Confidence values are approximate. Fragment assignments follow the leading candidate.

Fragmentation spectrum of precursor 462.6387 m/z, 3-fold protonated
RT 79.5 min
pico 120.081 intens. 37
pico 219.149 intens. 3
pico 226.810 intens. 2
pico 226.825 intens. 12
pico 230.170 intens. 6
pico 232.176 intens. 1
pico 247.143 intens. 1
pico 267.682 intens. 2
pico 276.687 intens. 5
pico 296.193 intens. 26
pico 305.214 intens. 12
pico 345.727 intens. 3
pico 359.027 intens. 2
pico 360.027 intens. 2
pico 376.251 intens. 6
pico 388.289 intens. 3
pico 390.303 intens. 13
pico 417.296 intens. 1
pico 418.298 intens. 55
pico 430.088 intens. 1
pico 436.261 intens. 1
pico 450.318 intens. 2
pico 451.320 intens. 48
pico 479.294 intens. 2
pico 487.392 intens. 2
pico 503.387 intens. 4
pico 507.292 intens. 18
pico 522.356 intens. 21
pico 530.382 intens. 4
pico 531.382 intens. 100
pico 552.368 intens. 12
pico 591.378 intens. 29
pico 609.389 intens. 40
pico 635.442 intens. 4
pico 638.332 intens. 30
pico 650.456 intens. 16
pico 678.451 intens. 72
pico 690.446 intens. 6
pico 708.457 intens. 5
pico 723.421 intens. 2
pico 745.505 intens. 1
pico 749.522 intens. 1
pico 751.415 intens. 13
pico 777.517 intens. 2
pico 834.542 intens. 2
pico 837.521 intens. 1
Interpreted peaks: 120.081: immonium F, 219.149: internal FV-CO, 247.143: internal FV, 267.682: y2-H2O^2, 276.687: y2^2, 296.193: y3-H2O^2, 305.214: intact tag, 345.727: y4-H2O^2, 390.303: a1, 418.298: b1, 451.320: y1, 503.387: a2, 531.382: b2, 552.368: y2, 591.378: y3-H2O, 609.389: y3, 650.456: a3, 678.451: b3, 690.446: y4-H2O, 708.457: y4, 749.522: a4, 777.517: b4, 834.542: b5, 837.521: y5-H2O
Putative IDs:
  [+304.2071]-LIFVGTK[+304.2071], probability 0.50
  [+304.2071]-ILFVGTK[+304.2071], probability 0.50
The sequence fits with Ile and with Leu.
Neutral mass: 1384.894 Da

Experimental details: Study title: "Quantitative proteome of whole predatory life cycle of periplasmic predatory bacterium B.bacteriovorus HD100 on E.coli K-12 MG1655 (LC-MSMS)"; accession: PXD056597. Derived from Bdellovibrio bacteriovorus HD100. Conditions of this sample: strain: HD100 and K-12 MG1655; material: cell pellet; genotype: wild type; medium: Ca/HEPES buffer. Proteins were digested with trypsin. Spectra from Orbitrap Fusion Lumos.